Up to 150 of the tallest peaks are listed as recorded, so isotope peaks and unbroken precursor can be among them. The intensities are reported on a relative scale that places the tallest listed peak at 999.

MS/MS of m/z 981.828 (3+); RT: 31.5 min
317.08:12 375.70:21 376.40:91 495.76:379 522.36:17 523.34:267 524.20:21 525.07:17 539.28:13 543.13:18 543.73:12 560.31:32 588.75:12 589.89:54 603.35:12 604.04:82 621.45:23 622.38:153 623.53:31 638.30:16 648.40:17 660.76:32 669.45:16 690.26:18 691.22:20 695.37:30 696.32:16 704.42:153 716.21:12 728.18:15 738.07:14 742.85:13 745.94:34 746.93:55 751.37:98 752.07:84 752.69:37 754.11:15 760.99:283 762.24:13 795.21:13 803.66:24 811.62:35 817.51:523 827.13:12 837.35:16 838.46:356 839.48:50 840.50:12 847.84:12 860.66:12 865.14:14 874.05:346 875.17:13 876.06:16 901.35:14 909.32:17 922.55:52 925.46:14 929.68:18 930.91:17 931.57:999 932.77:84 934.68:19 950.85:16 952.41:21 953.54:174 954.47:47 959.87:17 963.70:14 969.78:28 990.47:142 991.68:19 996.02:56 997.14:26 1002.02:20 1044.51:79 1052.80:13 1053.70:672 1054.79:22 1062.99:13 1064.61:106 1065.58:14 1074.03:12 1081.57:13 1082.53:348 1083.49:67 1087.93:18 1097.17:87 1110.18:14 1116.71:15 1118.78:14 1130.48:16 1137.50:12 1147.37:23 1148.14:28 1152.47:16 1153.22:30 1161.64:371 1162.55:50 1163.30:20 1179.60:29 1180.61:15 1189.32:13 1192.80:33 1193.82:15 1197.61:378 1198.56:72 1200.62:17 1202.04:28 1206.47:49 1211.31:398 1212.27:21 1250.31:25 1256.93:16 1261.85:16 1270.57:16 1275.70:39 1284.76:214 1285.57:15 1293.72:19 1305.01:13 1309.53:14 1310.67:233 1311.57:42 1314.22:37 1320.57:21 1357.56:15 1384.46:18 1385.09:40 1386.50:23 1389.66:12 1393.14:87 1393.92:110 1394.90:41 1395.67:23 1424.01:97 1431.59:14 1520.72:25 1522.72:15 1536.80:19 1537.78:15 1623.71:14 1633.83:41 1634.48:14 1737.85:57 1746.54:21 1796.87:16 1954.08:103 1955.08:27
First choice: (+229.16)-SSRPSMDSEGGSLLLDEDSEVFK(+229.16)
Posterior probability: 99%
Formula: C119[13C]8H205N29[15N]2O46S | Bond coverage: 16 of 22 | Taxon: Homo sapiens | Neutral mass: 2942.462 Da | Order taken from the database: S2-R3, P4-D7, S8-E9
Annotation: 376.40 -> y1 or y4++, 495.76 -> b7++, 523.34 -> y2, 524.20 -> y2 iso1, 560.31 -> b3, 604.04 -> b9++, 622.38 -> y3, 623.53 -> y3 iso1, 660.76 -> b11++, 695.37 -> b12-H2O++, 704.42 -> b12++, 751.37 -> y4, 752.07 -> b13-H2O++, 760.99 -> b13++, 817.51 -> b14++, 838.46 -> y5, 839.48 -> y5 iso1, 874.05 -> b15++, 922.55 -> b16-H2O++, 931.57 -> b16++, 953.54 -> y6, 954.47 -> y6 iso1, 990.47 -> b7, 996.02 -> b17++, 1044.51 -> b18-H2O++, 1053.70 -> b18++, 1064.61 -> y7-H2O, 1065.58 -> y7-H2O iso1, 1082.53 -> y7, 1083.49 -> y7 iso1, 1097.17 -> b19++, 1161.64 -> b20++, 1179.60 -> y8-H2O, 1180.61 -> y8-H2O iso1, 1192.80 -> y20++, 1197.61 -> y8, 1198.56 -> y8 iso1, 1202.04 -> b21-H2O++, 1206.47 -> b9, 1211.31 -> b21++, 1275.70 -> b22-H2O++, 1284.76 -> b22++, 1310.67 -> y9, 1311.57 -> y9 iso1, 1314.22 -> y22++, 1320.57 -> b11, 1520.72 -> b13, 1633.83 -> b14, 1737.85 -> y14, 1954.08 -> y16, 1955.08 -> y16 iso1

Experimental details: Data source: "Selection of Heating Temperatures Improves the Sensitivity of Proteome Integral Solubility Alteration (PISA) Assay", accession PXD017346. Taxon: Homo sapiens. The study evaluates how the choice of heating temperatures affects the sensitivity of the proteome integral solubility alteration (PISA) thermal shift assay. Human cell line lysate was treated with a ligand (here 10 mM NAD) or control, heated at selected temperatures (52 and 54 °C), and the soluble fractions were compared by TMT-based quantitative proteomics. The sample: material: cell line lysate. Digest: trypsin. The peptide ions were fragmented by CID; the mass spectrometer was Orbitrap Fusion. The fragment scans are low resolution (about ±0.5 m/z).